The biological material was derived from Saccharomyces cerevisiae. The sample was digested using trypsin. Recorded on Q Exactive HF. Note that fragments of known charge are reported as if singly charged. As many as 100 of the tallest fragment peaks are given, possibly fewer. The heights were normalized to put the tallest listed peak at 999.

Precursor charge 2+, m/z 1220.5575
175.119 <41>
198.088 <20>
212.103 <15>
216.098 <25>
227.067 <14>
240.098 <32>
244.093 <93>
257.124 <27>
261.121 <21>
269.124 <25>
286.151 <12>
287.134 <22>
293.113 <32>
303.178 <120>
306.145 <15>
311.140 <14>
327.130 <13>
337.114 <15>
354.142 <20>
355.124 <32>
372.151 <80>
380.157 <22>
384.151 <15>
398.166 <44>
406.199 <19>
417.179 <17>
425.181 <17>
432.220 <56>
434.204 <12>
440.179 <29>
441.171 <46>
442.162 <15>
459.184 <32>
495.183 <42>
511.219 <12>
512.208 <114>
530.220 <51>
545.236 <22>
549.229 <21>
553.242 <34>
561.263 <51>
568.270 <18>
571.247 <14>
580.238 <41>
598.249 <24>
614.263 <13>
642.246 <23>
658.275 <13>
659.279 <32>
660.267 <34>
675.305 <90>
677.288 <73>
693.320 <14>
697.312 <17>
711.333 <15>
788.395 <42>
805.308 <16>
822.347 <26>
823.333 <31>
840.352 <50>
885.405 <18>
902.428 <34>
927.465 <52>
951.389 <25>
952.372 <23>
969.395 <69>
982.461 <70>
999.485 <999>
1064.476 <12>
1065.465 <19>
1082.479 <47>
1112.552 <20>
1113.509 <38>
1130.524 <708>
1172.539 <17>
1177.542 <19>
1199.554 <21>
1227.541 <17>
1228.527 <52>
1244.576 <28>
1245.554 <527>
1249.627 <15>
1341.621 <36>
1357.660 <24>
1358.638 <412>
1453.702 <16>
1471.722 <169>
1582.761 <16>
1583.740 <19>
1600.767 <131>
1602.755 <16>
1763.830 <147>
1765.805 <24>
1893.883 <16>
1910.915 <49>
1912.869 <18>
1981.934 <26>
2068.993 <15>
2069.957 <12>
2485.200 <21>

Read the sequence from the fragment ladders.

The neutral mass calculated from the precursor m/z 1220.5575 and charge 2+ is 2439.100 Da.

Series: y; read from: C-terminus; start: water plus a proton (19.018):
y1 175.119: +156.101 = R
y2 303.178: +128.059 = Q
y3 432.220: +129.042 = E
y4 561.263: +129.043 = E
y5 675.305: +114.042 = N
y6 788.395: +113.090 = L/I
y7 902.428: +114.033 = N
y8 999.485: +97.057 = P
y9 1130.524: +131.039 = M
y10 1245.554: +115.030 = a gap consistent with D
y11 1358.638: +113.084 = L/I
y12 1471.722: +113.084 = L/I
y13 1600.767: +129.045 = E
y14 1763.830: +163.063 = Y
y16 1981.934: +218.104 = a gap (could be A + F, in either order)
MH+ - last y ion: 458.17 = an open gap

We read the b series from the N-terminus, starting from a proton (1.007):
b2 244.093: +243.086 = a gap (could be D + Q, or E + N, or G + W, in either order)
b3 372.151: +128.058 = Q
b4 459.184: +87.033 = S
b5 530.220: +71.036 = A
b6 677.288: +147.068 = F
b7 840.352: +163.064 = Y
b8 969.395: +129.043 = E
b9 1082.479: +113.084 = L/I
b ion 1765.805: +683.326 = an open gap

What the steps support is (243.086 Da)QSAFYELL(115.030 Da)MPNLNEEQR; they leave the rest open. Mass does not tell L from I, so L stands for either.

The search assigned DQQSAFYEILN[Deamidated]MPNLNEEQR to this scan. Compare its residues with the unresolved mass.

243.086: DQ, 243.086 by calculation
115.030: N[Deamidated], 115.027 by calculation
The peptide's calculated mass is 2439.101 Da.

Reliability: confident
Marked peaks: y1 = 175.119; internal PN = 212.103; a2 = 216.098; b2-NH3 = 227.067; b2 = 244.093; internal QQ = 257.124; internal QSA-H2O = 269.124; y2-NH3 = 286.151; internal QSA = 287.134; internal YE = 293.113; y2 = 303.178; internal SAF = 306.145; internal FY = 311.140; b3-H2O = 354.142; b3-NH3 = 355.124; b3 = 372.151; internal YEI = 406.199; y3 = 432.220; internal QSAF = 434.204; internal FYE = 440.179; b4-H2O = 441.171; b4-NH3 = 442.162; b4 = 459.184; internal AFYE = 511.219; b5-H2O = 512.208; b5 = 530.220; y4 = 561.263; internal PNLNE = 568.270; y5-NH3 = 658.275; b6-H2O = 659.279; b6-NH3 = 660.267; y5 = 675.305; b6 = 677.288; internal PNLNEE = 697.312; y6 = 788.395; b7-H2O = 822.347; b7-NH3 = 823.333; b7 = 840.352; y7-NH3 = 885.405; y7 = 902.428; b8-H2O = 951.389; b8-NH3 = 952.372; b8 = 969.395; y8-NH3 = 982.461; y8 = 999.485; b9-H2O = 1064.476; b9 = 1082.479; y9-NH3 = 1113.509; y9 = 1130.524; b10-H2O = 1177.542; y10-H2O = 1227.541; y10-NH3 = 1228.527; y10 = 1245.554; y11-NH3 = 1341.621; y11 = 1358.638; y12-H2O = 1453.702; y12 = 1471.722; y13-H2O = 1582.761; y13-NH3 = 1583.740; y13 = 1600.767; y14 = 1763.830; b15 = 1765.805; y15-NH3 = 1893.883; y16 = 1981.934